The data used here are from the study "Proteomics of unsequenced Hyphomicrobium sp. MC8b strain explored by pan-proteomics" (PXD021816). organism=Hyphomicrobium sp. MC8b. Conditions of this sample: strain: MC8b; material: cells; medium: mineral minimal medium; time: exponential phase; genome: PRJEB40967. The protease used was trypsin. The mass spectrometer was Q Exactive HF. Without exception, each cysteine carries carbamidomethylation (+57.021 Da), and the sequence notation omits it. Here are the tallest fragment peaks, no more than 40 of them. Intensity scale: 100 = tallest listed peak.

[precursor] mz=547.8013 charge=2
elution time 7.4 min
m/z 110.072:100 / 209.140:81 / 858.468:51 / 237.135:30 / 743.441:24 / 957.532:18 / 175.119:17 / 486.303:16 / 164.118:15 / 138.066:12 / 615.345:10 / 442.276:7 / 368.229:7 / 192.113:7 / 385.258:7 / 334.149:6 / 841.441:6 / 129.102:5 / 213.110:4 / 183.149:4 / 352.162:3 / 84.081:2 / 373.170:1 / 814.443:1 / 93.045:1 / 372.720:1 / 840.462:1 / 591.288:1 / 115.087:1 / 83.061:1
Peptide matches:
- HVDKETPIR | high
Chemical formula: C47H79N15O15
Precursor mass error: +0.0 ppm
Intensity explained: 87%
Order not shown by the fragments: P7-I8
Assigned peaks:
- imm K-NH3, 84.08
- imm H, 110.07
- y1, 175.12
- a2, 209.14
- b2, 237.14
- b3-H2O, 334.15
- b3, 352.16
- y3-NH3, 368.23
- internal DKE, 373.17
- y3, 385.26
- y4, 486.30
- b5-H2O, 591.29
- y5, 615.35
- y6, 743.44
- y7-H2O, 840.46
- y7-NH3, 841.44
- y7, 858.47
- y8, 957.53